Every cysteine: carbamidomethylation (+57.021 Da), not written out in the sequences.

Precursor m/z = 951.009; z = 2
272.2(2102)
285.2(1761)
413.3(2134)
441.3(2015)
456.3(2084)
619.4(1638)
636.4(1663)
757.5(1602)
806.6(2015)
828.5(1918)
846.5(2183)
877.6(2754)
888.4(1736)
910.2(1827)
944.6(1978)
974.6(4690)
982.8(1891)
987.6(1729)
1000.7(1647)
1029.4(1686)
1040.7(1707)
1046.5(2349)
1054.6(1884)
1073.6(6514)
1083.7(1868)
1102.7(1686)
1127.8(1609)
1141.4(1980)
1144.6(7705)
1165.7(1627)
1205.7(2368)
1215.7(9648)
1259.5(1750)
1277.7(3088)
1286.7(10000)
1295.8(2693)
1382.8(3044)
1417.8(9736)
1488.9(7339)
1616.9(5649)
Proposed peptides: {"NAVQAMAAAVQNLYAIPR": "99%"}
Modifications: none
Molecular formula: C83H137N25O24S
Calculated monoisotopic mass: 1899.9989 Da
Share of listed intensity explained: 63%
Bonds covered: 12 of 17
Observed mass: 1900.003 Da
Order not shown by the fragments: N1-V3, N12-L13, A15-I16, P17-R18
Fragment ions: 272.2 [y2] | 456.3 [y4] | 619.4 [y5] | 846.5 [y7] | 974.6 [y8] | 1073.6 [y9] | 1144.6 [y10] | 1215.7 [y11] | 1286.7 [y12] | 1417.8 [y13] | 1488.9 [y14] | 1616.9 [y15] | 285.2 [b3] | 413.3 [b4] | 757.5 [b8] | 828.5 [b9] | 1127.8 [y10-NH3]

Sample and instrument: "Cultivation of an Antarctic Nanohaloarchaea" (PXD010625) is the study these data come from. Experimental condition: run type: fraction series; organism: Candidatus Nanohaloarchaeum antarcticus with Halorubrum lacusprofundi (enrichment co-culture); material: cells (whole cell protein extract); extract: SDS-PAGE gel slice, in-gel trypsin digest; fraction: gel slice 52-95 kDa. The enzyme used for digestion was trypsin. The spectra were recorded on Orbitrap Fusion Lumos. Fragments were measured at unit resolution, so match them within 0.5 m/z.